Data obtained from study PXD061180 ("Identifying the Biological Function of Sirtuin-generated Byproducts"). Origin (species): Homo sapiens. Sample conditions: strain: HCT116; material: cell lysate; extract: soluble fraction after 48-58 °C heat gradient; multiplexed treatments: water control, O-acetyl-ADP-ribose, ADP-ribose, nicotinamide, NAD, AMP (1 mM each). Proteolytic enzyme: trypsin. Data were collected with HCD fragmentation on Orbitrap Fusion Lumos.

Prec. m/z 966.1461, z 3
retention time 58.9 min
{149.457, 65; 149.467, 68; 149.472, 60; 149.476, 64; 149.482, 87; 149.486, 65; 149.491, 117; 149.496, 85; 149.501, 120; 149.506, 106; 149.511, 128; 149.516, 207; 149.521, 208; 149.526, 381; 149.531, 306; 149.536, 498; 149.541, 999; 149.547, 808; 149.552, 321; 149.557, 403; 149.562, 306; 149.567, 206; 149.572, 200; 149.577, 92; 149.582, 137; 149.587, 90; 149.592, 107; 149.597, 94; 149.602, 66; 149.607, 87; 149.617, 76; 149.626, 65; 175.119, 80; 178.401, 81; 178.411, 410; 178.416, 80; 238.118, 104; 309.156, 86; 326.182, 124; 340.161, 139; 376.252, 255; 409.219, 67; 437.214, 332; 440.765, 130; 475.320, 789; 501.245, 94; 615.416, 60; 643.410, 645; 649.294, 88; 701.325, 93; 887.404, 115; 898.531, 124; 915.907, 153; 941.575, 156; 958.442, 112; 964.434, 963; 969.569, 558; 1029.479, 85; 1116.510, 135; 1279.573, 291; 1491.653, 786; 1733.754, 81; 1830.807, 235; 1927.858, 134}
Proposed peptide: (tmtpro)-AVPAPTGAPPGGQPDYSAAWAEYYR (99%)
Modifications: a TMTpro tag on the N-terminus
Chemical formula: C127[13C]7H191N31[15N]2O39
Monoisotopic mass: 2895.4152 Da
Precursor error: +0.4 ppm
Backbone bonds with an ion: 16 of 24
Protein's organism: Homo sapiens
Neutral mass: 2895.416 Da
Peptide ends: one end was not made by the enzyme
Explained peaks:
- 175.119: y1
- 501.245: y3
- 701.325: y5
- 887.404: y6
- 958.442: y7
- 1029.479: y8
- 1116.510: y9
- 1279.573: y10
- 1491.653: y12
- 1733.754: y15
- 1830.807: y16
- 915.907: y16(2+)
- 1927.858: y17
- 964.434: y17(2+)
- 376.252: b1
- 475.320: b2
- 643.410: b4
- 898.531: b7
- 969.569: b8
- 615.416: a4
- 941.575: a8
- 309.156: PPGG internal
- 340.161: PGGQ internal
- 437.214: PPGGQ internal